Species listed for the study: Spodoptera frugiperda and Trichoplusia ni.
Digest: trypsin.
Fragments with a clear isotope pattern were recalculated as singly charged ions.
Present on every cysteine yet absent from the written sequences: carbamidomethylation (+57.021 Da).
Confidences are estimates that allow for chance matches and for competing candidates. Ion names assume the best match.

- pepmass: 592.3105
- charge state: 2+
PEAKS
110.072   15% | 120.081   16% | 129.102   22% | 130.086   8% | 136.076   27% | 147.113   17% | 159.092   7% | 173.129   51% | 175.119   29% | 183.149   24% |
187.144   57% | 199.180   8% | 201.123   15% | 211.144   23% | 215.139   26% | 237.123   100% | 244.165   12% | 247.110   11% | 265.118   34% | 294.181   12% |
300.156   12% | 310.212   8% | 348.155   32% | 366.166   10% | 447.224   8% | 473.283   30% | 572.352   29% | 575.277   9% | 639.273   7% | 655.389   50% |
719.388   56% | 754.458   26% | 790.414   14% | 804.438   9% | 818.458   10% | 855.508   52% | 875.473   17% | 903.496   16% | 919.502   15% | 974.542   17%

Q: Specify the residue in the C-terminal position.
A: That is arginine (R).

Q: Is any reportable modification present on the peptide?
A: Yes, specifically oxidation on M5.

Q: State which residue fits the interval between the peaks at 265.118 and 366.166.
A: The difference is 101.048, which corresponds to threonine (T), residue mass 101.048.

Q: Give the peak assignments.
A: [(175.119, "y1"), (473.283, "y5"), (572.352, "y6"), (719.388, "y7"), (818.458, "y8"), (919.502, "y9"), (265.118, "b2"), (366.166, "b3"), (655.389, "y7-CH4SO"), (754.458, "y8-CH4SO"), (855.508, "y9-CH4SO"), (247.110, "b2-H2O"), (348.155, "b3-H2O"), (447.224, "b4-H2O"), (237.123, "a2"), (173.129, "int TV-CO"), (201.123, "int TV"), (136.076, "Imm-Y")]

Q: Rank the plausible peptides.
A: TYTVM(+15.99)VLGAGR
Posterior probability: 99%

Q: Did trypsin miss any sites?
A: The peptide contains none.

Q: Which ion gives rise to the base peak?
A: m/z 237.123, ion a2, the first 2 residues (TY), charge 1+, minus CO.

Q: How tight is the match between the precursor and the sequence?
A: The error is -0.2 ppm relative to the theoretical m/z of 592.3106.

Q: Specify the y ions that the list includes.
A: y1, y5, y6, y7, y8 and y9.